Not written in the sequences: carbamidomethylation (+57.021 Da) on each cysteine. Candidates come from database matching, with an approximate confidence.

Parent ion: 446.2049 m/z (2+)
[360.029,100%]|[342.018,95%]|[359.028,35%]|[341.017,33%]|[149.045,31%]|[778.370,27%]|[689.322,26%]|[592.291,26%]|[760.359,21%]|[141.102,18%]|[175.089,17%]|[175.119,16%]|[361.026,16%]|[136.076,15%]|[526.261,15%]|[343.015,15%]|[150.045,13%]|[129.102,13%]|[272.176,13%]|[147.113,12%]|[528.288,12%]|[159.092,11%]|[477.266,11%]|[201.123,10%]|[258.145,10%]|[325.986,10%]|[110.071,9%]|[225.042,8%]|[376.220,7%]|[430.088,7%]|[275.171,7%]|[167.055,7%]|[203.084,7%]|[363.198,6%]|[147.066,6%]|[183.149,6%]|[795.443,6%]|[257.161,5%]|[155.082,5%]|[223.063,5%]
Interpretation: MAYYTSR
Match confidence: high, 99%
PTMs: none
Molecular formula: C39H58N10O12S
Mass error: -0.4 ppm
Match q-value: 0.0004
Protein: Collagen alpha-1(XVI) chain (COL16A1, A0AAA9TRJ7)
Position in protein: 1514-1520
Taxon: Bos taurus
Measured neutral mass: 890.395 Da
Ion assignments:
175.119 y1
363.198 y3
526.261 y4
689.322 y5
760.359 y6
203.084 b2
175.089 a2
136.076 immonium Y

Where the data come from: The sample was prepared from Bos taurus. Conditions of this sample: strain: Holstein; material: rumen epithelium. Peptides were produced with trypsin as the protease. The fragmentation method was HCD, and the measurements were made on Q Exactive HF.